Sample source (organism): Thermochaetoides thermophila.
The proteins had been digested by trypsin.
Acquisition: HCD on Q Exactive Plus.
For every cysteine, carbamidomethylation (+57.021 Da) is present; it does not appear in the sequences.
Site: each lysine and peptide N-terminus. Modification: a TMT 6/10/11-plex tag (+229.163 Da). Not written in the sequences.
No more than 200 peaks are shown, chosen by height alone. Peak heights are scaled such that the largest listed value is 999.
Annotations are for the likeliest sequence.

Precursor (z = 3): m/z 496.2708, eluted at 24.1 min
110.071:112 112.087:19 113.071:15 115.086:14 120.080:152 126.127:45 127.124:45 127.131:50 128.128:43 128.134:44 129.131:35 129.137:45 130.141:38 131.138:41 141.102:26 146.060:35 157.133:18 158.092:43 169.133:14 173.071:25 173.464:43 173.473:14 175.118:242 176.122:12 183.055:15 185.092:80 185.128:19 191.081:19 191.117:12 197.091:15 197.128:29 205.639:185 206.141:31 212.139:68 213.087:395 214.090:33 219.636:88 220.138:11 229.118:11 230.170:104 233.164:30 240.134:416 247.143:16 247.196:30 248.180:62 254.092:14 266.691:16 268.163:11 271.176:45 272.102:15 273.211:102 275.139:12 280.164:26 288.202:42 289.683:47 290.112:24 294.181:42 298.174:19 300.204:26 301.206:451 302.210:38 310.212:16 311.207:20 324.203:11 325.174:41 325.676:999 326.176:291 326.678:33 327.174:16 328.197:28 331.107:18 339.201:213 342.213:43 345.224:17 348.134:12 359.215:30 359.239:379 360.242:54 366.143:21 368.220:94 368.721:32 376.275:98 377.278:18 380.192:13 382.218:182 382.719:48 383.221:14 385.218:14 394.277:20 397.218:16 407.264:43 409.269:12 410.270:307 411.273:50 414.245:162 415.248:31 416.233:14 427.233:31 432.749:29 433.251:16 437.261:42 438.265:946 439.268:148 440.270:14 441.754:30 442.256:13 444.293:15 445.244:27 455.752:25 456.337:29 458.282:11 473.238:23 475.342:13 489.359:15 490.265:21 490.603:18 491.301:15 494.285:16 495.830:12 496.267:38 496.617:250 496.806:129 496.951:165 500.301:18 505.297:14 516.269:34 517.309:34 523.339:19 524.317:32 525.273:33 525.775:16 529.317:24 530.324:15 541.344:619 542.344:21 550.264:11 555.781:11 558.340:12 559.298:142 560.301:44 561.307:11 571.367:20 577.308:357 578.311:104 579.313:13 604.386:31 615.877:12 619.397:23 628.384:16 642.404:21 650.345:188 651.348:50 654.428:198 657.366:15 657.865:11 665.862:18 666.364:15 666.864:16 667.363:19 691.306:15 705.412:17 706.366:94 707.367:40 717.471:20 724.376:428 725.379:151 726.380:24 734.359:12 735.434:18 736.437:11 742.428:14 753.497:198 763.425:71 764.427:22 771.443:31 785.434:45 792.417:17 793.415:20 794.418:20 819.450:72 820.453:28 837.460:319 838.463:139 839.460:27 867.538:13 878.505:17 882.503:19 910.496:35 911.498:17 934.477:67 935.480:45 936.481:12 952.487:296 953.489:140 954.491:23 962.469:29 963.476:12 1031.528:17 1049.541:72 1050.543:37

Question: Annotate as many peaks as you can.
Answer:
y1 +R	175.118
y2 +L	288.202
y3 +A	359.239
y4 +W(+31.99)	577.308
y5 +F	724.376
y6 +L	837.460
y7 +D	952.487
y8 +P	1049.541
y8^2	525.273
b1 +A	301.206
b2 +H	438.265
b2^2	219.636
b3^2 +P	268.163
b4 +D	650.345
b4^2	325.676
b5 +L	763.425
b5^2	382.218
b6 +F	910.496
b6^2	455.752
y1-17	158.092
y2-17	271.176
y3-17	342.213
y4-18	559.298
y7-18	934.477
y8-18	1031.528
y8-18^2	516.269
b3-18	517.309
b7-18^2	555.781
a1	273.211
a2	410.270
a5	735.434
a6	882.503
precursor-18^3	490.265
precursor^3	496.267
AL-28 internal	157.133
PD-28 internal	185.092
AL internal	185.128
PD internal	213.087
DL internal	229.118
W(+31.99)A internal	290.112
FW(+31.99) internal	366.143
PDLF internal	473.238
LFW(+31.99)A internal	550.264
PDLFW(+31.99) internal	691.306
immonium H	110.071
immonium R-17	112.087
immonium F	120.080
intact tag	230.170
reporter ion	126.127
reporter ion	127.124
reporter ion	127.131
reporter ion	128.128
reporter ion	128.134
reporter ion	129.131
reporter ion	129.137
reporter ion	130.141
reporter ion	131.138
y1+i	176.122
PD internal+i	214.090
b2^2+i	220.138
b1+i	302.210
b4^2+i	326.176
b4^2+2i	326.678
y3+i	360.242
b5^2+i	382.719
b5^2+2i	383.221
a2+i	411.273
b2+i	439.268
b2+2i	440.270
precursor-18^3+i	490.603
y8^2+i	525.775
y4-18+i	560.301
y4-18+2i	561.307
y4+i	578.311
y4+2i	579.313
b4+i	651.348
y5+i	725.379
y5+2i	726.380
a5+i	736.437
b5+i	764.427
y6+i	838.463
y6+2i	839.460
b6+i	911.498
y7-18+i	935.480
y7-18+2i	936.481
y7+i	953.489
y7+2i	954.491
y8+i	1050.543

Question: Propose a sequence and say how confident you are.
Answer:
1. AHPDLFW(+31.99)ALR [good]

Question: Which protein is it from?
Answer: FAD-binding PCMH-type domain-containing protein (CTHT_0069200, G0SH96, Chaetomium thermophilum), residues 296 to 305.